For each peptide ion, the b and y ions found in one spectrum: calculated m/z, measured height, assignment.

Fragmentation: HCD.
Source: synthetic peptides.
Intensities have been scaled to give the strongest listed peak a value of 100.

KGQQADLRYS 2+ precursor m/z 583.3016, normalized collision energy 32
106.050,1(y1) 186.124,7(b2) 269.113,6(y2) 314.182,10(b3) 425.214,13(y3)
442.241,2(b4) 449.249,17(b8^2) 513.278,3(b5) 530.780,6(b9^2) 538.298,100(y4)
628.305,38(b6) 653.325,17(y5) 724.362,30(y6) 741.389,3(b7) 852.421,27(y7)
980.480,11(y8) 1037.501,67(y9)

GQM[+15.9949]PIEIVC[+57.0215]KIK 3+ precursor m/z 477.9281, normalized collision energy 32
147.113,31(y1) 186.087,87(b2) 260.197,21(y2) 274.665,6(y4^2) 324.199,13(y5^2)
333.123,27(b3) 380.741,9(y6^2) 388.292,19(y3) 430.175,5(b4) 445.262,8(y7^2)
501.804,13(y8^2) 543.260,6(b5) 548.323,100(y4) 550.331,91(y9^2) 623.849,41(y10^2)
647.391,93(y5) 672.302,12(b6) 760.475,54(y6) 785.386,4(b7) 889.518,89(y7)
1002.602,28(y8) 1099.654,9(y9)

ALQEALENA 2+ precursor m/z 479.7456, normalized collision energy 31
185.128,66(b2) 204.098,70(y2) 313.187,47(b3) 333.140,14(y3) 442.230,79(b4)
513.267,100(b5) 626.351,31(b6) 755.393,13(b7)